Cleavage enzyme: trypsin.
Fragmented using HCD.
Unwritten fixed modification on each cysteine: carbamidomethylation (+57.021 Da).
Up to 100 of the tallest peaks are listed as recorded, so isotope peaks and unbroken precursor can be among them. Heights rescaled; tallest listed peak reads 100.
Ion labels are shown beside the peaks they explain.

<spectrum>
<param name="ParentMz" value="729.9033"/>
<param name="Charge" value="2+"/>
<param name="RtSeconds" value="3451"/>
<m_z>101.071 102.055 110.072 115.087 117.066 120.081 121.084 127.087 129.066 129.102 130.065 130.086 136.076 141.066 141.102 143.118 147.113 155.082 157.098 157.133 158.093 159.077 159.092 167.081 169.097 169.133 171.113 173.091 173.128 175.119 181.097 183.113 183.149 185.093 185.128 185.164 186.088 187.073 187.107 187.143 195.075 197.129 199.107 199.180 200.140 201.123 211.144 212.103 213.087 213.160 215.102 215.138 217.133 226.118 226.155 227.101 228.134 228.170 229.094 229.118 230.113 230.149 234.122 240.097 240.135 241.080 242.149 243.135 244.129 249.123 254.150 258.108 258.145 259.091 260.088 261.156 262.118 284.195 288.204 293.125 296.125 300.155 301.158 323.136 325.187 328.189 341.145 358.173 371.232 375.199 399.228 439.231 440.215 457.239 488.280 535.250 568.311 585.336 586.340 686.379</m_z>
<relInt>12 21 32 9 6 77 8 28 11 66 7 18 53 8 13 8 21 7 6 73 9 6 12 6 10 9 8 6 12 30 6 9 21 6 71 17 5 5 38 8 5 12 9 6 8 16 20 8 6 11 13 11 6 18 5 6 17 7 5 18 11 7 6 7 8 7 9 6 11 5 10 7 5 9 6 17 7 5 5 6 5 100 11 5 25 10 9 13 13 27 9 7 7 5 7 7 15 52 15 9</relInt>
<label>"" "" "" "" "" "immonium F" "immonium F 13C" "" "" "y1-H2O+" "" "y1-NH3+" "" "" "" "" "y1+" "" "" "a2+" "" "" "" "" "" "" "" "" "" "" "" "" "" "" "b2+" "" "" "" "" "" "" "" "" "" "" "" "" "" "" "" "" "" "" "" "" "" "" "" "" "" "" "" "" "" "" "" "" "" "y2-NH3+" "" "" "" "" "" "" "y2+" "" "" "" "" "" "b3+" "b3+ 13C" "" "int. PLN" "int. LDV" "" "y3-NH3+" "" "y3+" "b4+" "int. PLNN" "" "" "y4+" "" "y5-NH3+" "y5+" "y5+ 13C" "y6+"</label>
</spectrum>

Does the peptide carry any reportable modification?
No modification to report.

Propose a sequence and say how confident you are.
ALDVLNFTPLNNK (high, 99%)

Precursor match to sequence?
The expected m/z is 729.9012, making the error +2.9 ppm.

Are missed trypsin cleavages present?
Count: 0.

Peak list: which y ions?
y1, y2, y3, y4, y5 and y6.